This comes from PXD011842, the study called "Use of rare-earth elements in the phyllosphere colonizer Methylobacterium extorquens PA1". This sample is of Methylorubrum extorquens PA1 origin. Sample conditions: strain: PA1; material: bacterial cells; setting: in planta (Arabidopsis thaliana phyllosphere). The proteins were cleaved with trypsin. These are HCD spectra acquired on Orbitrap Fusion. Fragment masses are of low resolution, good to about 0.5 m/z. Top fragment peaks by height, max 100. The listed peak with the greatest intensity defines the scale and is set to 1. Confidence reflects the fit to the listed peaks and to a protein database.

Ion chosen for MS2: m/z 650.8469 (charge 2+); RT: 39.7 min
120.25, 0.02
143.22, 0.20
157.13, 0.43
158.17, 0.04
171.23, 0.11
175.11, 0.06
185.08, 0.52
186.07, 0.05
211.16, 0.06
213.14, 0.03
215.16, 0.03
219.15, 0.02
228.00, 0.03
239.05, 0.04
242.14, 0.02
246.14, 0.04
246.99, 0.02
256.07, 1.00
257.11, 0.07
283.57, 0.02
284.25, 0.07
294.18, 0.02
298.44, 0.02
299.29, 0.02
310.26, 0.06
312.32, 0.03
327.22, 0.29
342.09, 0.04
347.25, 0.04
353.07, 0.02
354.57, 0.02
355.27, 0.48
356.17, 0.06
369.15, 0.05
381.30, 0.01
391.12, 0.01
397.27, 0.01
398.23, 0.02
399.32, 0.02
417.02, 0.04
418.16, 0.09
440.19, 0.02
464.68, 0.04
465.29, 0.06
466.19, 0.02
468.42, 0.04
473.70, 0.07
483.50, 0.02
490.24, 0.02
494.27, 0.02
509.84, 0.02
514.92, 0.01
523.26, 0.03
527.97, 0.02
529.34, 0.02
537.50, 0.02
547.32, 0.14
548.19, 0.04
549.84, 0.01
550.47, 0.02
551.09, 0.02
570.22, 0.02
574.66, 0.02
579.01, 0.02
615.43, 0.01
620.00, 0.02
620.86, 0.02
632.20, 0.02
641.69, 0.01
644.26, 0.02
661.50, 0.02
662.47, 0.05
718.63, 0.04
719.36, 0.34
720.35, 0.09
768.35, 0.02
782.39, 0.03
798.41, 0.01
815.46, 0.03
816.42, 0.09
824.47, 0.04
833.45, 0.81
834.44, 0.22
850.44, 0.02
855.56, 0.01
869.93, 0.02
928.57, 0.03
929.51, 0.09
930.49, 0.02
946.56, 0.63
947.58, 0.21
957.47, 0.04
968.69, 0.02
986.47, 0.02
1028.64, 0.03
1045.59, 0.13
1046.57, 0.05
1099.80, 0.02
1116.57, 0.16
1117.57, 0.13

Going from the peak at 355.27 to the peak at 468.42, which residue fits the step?
The match is leucine or isoleucine (L/I): gap 113.15, residue mass 113.08.

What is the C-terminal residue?
Arginine, i.e. R.

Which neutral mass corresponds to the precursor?
It comes to 1299.679 Da, via (m/z − 1.00728) × 2.

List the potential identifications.
* AIAVINGDEATAR, secure, 99%

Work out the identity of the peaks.
256.07 b3
833.45 y8
946.56 y9
185.08 b2
355.27 b4
157.13 a2
719.36 y7
327.22 a4
834.44 y8 13C
947.58 y9 13C
1116.57 y11
547.32 y5
1045.59 y10
1117.57 y11 13C
929.51 y9-NH3
418.16 y4
816.42 y8-NH3
720.35 y7 13C
356.17 b4 13C
175.11 y1
1046.57 y10 13C
662.47 y6
246.14 y2
468.42 b5
347.25 y3
548.19 y5 13C
815.46 y8-H2O
523.26 y10++
928.57 y9-H2O
930.49 y9-NH3 13C
529.34 y5-H2O

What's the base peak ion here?
mz=256.07; ion=b3; description=the first 3 residues (AIA), charge 1+